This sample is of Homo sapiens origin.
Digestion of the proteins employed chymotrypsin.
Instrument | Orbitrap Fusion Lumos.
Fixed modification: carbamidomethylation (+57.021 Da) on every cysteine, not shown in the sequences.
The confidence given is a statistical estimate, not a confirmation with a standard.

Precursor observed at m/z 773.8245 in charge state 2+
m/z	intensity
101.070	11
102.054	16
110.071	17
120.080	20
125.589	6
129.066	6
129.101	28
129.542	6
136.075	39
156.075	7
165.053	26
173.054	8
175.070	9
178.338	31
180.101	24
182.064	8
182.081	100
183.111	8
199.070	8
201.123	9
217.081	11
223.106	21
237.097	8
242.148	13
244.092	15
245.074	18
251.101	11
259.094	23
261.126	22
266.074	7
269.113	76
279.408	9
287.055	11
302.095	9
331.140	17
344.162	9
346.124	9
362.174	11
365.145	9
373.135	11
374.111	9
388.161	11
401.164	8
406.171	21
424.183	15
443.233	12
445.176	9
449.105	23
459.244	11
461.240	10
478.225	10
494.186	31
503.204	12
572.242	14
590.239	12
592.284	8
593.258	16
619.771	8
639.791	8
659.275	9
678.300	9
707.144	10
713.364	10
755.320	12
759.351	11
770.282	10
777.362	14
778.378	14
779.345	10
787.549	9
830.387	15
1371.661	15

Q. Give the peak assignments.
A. 182.081 y1 +Y, 269.113 y2 +S, 770.282 y7, 261.126 b2 +IM(ox), 362.174 b3 +T, 461.240 b4 +V, 678.300 b6 +GC, 777.362 b7 +V, 251.101 y2-H2O, 344.162 b3-H2O, 443.233 b4-H2O, 713.364 b7-CH4SO, 759.351 b7-H2O, 830.387 b8-H2O, 244.092 int. AGD, 302.095 int. GDE, 331.140 int. CVA, 346.124 int. EES, 373.135 int. AGDE, 388.161 int. GCVA, 102.054 immonium E, 136.075 immonium Y

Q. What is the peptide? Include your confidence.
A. IM(ox)TVGCVAGDEESY
How sure: near certain
Alternatives: n/a

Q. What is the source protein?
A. Creatine kinase B-type (CKB, P12277), residues 69 to 82 (other genes whose proteins hold it: 1).

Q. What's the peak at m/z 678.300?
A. Peak m/z 678.300 -> b6: the first 6 residues (IMTVGC), charge 1+.